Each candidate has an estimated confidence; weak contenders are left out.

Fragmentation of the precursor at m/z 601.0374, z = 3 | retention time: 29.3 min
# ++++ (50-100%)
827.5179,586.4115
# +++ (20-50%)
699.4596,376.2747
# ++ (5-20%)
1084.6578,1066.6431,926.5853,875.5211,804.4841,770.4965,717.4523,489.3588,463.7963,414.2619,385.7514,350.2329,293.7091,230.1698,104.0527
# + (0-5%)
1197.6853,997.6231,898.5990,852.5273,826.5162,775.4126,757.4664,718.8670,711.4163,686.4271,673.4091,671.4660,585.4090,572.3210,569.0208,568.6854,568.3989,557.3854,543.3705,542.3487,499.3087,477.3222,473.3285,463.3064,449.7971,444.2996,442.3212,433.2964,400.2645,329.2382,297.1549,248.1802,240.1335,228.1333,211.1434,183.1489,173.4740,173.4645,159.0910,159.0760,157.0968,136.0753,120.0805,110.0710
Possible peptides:
- [TMT6plex]-VLTGVAGVASMPLK[TMT6plex] (confident)
Modifications: a TMT 6/10/11-plex tag on the N-terminus and a TMT 6/10/11-plex tag on K14 | Molecular formula: C76[13C]8H147N17[15N]2O21S | Mass error: -2.5 ppm | Matched intensity: 78% | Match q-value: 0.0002 | From protein: Putative lipid-binding protein (CTHT_0056130, G0SC68) | Organism: Chaetomium thermophilum | Precursor neutral mass: 1800.090 Da | Stretches of unproven order: G4-V5
Ions assigned:
  376.2747 y1
  489.3588 y2
  586.4115 y3
  293.7091 y3(2+)
  717.4523 y4
  804.4841 y5
  875.5211 y6
  329.2382 b1
  442.3212 b2
  543.3705 b3
  699.4596 b5
  770.4965 b6
  827.5179 b7
  926.5853 b8
  997.6231 b9
  1084.6578 b10
  568.3989 y3-H2O
  1066.6431 b10-H2O
  1197.6853 b11-H2O
  671.4660 a5
  157.0968 int. GV
  159.0760 int. TG
  183.1489 int. PL-CO
  211.1434 int. PL
  228.1333 int. GVA
  104.0527 imm M
  230.1698 intact tag

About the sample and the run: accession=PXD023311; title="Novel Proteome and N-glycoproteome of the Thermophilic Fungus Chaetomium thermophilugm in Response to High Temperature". The sample under study is from Thermochaetoides thermophila. Experimental condition: strain: CGMCC 3.17990; material: mycelium; medium: CCM medium; time: 3 days growth; temperature: 30, 50 and 55 °C mixed in one TMT set; fraction: 15. Enzymatic digestion was performed using trypsin. The spectra come from Q Exactive Plus, and fragmentation was by HCD.